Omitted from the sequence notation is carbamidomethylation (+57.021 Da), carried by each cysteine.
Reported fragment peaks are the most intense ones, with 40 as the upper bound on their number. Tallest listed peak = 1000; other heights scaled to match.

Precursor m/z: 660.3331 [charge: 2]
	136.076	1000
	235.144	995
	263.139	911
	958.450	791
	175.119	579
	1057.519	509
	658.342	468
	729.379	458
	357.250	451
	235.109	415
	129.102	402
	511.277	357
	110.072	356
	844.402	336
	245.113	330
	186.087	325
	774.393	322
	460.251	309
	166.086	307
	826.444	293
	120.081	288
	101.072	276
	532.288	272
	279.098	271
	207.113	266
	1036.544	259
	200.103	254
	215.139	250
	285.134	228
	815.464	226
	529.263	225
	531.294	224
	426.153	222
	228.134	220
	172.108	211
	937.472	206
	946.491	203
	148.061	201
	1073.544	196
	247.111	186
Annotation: 136.076 (Y immonium); 235.144 (a2); 263.139 (b2); 958.450 (y9); 175.119 (y1); 1057.519 (y10); 658.342 (y6); 729.379 (y7); 511.277 (y5); 110.072 (H immonium); 844.402 (y8); 120.081 (F immonium); 200.103 (GAA internal); 529.263 (y10(2+))
Sequence: VYVNDAFGAAHR - 0.99
Modified residues: none
Elemental formula: C59H86N18O17
Calculated monoisotopic mass: 1318.6418 Da
Precursor error: +7.4 ppm
Intensity explained: 52%
Bond coverage: 7 of 11
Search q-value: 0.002
Residues the ladder does not order: V1-Y2, G8-H11

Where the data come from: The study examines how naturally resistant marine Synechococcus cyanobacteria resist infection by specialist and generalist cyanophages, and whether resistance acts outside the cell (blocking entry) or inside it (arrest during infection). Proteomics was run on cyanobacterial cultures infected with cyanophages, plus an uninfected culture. Experimental condition: organism: Synechococcus; treatment: cyanophage infection. Digested with trypsin. Fragmentation was carried out by HCD, with Q Exactive as the instrument.